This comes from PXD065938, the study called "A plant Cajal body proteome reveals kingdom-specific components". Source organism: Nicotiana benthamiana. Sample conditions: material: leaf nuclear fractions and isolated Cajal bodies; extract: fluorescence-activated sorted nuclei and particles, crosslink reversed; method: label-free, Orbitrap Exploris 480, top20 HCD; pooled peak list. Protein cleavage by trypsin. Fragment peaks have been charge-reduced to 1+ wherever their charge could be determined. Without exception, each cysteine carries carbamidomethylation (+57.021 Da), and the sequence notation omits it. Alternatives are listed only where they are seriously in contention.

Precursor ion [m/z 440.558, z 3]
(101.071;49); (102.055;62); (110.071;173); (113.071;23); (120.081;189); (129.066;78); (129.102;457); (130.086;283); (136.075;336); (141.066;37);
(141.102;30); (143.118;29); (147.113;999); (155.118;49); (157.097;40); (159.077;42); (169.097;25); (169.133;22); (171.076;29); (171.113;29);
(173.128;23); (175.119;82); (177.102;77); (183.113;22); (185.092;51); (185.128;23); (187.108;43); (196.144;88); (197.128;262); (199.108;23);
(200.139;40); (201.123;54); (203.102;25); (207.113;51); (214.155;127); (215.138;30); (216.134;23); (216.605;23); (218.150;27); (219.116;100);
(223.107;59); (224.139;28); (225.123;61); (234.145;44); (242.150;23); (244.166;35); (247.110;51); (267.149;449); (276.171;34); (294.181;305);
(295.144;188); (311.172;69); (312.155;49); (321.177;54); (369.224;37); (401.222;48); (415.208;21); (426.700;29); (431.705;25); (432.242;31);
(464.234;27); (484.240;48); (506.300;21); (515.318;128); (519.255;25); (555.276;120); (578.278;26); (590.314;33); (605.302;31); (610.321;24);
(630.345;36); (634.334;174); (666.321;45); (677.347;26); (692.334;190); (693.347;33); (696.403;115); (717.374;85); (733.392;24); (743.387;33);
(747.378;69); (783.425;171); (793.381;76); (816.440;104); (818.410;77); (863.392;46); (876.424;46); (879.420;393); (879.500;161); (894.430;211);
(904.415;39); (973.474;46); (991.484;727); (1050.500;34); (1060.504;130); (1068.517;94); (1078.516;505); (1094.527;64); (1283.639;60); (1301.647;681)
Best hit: QISPTTHAYSSK - high
Mods: none | Monoisotopic mass: 1318.6517 Da | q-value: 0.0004
Peaks accounted for:
147.11  y1
991.48  y9
1078.52  y10
129.10  y1-H2O
136.08  imm. Y
130.09  y1-NH3
894.43  y8
692.33  y6
110.07  imm. H
1060.50  y10-H2O
214.16  a2
555.28  y5
1068.52  b10-H2O
818.41  b8-H2O
793.38  y7
747.38  b7-H2O
311.17  b3-H2O
225.12  b2-NH3
201.12  internal IS
321.18  y3
185.09  internal SP
101.07  a1
312.16  b3-NH3
484.24  y4
876.42  y8-H2O
973.47  y9-H2O
234.15  y2
157.10  internal SP-CO
171.11  internal PT-CO
224.14  b2-H2O
578.28  b11-H2O++
203.10  internal TT
610.32  b6-H2O
173.13  internal IS-CO
216.13  y2-H2O
242.15  b2
199.11  internal PT
183.11  internal IS-H2O